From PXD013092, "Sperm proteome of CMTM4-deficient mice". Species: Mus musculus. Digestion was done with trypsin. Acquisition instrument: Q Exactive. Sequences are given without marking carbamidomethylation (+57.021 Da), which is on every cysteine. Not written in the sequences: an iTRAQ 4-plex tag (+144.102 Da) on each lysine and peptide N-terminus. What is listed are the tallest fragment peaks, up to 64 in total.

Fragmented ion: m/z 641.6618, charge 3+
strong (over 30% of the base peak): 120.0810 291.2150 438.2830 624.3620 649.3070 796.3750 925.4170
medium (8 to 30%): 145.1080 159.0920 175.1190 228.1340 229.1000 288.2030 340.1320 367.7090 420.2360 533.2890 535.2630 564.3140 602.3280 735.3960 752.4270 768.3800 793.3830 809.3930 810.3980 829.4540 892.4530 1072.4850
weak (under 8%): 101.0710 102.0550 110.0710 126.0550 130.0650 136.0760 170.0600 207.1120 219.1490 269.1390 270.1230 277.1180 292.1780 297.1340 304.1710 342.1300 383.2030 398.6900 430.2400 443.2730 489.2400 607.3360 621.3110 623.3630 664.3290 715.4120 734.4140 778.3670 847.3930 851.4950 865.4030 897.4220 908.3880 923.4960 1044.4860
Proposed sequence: FQDNFEFVQWFK
Estimated confidence: very strong, 99%
Elemental formula: C89[13C]6H127N19[15N]2O22; Calculated mass: 1921.9607 Da; Precursor error: +1.5 ppm; Cleavages seen: 11 of 11; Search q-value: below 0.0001; Protein: Microtubule-associated protein RP/EB family member 1 (Mapre1, Q61166); Location: 101-112; Protein's organism: Mus musculus; Neutral mass: 1921.964 Da
Marked peaks: 291.2150 = y1 +K, 438.2830 = y2 +F, 624.3620 = y3 +W, 752.4270 = y4 +Q, 851.4950 = y5 +V, 292.1780 = b1 +F, 420.2360 = b2 +Q, 535.2630 = b3 +D, 649.3070 = b4 +N, 796.3750 = b5 +F, 925.4170 = b6 +E, 1072.4850 = b7 +F, 607.3360 = y3-NH3, 304.1710 = y3-NH3++, 734.4140 = y4-H2O, 735.3960 = y4-NH3, 778.3670 = b5-H2O, 908.3880 = b6-NH3, 621.3110 = a4, 768.3800 = a5, 897.4220 = a6, 1044.4860 = a7, 228.1340 = internal VQ, 277.1180 = internal FE, 101.0710 = imm. Q, 102.0550 = imm. E, 120.0810 = imm. F, 159.0920 = imm. W, 145.1080 = intact tag